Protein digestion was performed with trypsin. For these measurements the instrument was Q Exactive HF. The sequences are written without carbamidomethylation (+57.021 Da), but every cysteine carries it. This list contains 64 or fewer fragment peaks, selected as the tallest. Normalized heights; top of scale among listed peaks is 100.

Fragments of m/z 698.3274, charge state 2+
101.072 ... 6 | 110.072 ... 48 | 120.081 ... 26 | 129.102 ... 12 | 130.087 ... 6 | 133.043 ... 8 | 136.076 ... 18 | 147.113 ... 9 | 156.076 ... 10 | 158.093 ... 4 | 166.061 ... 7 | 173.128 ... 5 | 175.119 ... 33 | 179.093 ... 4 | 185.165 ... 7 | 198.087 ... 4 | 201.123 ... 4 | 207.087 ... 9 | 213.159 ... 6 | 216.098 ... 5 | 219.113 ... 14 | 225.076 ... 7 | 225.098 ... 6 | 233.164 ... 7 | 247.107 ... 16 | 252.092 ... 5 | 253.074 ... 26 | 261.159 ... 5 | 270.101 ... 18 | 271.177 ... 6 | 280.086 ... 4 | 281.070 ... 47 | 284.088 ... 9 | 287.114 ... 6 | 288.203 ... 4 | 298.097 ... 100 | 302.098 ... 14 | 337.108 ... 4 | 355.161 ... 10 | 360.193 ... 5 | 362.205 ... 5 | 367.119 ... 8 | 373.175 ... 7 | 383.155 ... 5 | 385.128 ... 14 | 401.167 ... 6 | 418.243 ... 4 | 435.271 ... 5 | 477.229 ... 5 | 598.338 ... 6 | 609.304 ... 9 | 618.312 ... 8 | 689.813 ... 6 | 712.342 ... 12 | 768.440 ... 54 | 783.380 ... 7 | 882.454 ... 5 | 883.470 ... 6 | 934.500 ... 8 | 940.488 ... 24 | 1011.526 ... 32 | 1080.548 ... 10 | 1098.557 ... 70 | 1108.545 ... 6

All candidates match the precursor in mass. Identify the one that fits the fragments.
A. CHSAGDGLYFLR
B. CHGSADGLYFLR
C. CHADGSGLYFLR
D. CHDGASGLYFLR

Candidate A.

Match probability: 99%
What each peak is:
298.097: b2+
1098.557: y10+
768.440: y6+
110.072: imm. H
175.119: y1+
1011.526: y9+
120.081: imm. F
940.488: y8+
136.076: imm. Y
270.101: a2+
385.128: b3+
1080.548: y10-H2O+
207.087: internal HS-H2O
609.304: y11-H2O++
133.043: a1+
367.119: b3-H2O+
618.312: y11++
233.164: internal FL-CO
225.098: internal HS
883.470: y7+
689.813: prec-NH3++
271.177: y2-NH3+
598.338: y4+
435.271: y3+
216.098: internal SAG
261.159: internal FL
280.086: b2-H2O+
158.093: y1-NH3+
198.087: internal SAG-H2O
288.203: y2+
418.243: y3-NH3+